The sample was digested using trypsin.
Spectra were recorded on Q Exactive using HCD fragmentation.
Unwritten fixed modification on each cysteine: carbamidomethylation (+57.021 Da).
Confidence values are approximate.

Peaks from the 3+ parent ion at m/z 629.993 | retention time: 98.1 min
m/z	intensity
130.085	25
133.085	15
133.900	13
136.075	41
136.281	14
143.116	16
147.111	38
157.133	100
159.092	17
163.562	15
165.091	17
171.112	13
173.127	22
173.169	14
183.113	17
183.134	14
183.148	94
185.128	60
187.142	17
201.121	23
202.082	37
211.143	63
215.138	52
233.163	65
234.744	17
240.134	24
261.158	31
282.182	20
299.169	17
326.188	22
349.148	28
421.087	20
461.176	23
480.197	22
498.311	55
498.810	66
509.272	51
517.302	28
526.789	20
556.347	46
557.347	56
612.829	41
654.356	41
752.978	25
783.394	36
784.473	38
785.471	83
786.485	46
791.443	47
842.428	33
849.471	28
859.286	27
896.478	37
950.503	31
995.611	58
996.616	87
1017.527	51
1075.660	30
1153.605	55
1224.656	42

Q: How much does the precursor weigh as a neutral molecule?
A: M = (m/z − 1.00728) × 3 = 1886.957 Da.

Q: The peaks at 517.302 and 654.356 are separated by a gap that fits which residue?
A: The two peaks differ by 137.054; this matches histidine (H), residue mass 137.059.

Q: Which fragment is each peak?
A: 147.111 [y1+ +K] | 517.302 [y4+ +EQI] | 654.356 [y5+ +H] | 783.394 [y6+ +E] | 896.478 [y7+ +I] | 1153.605 [y10+ +GSL] | 1224.656 [y11+ +A] | 612.829 [y11++] | 185.128 [b2+ +AL] | 130.085 [y1-NH3+] | 157.133 [a2+]

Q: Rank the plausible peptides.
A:
1. ALFANM[+15.9949]AGSLIEHEQIK [0.99]

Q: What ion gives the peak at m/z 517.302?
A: The ion observed at m/z 517.302 is y4+. It represents the last 4 residues (EQIK), charge 1+.

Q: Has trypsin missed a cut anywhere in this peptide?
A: None.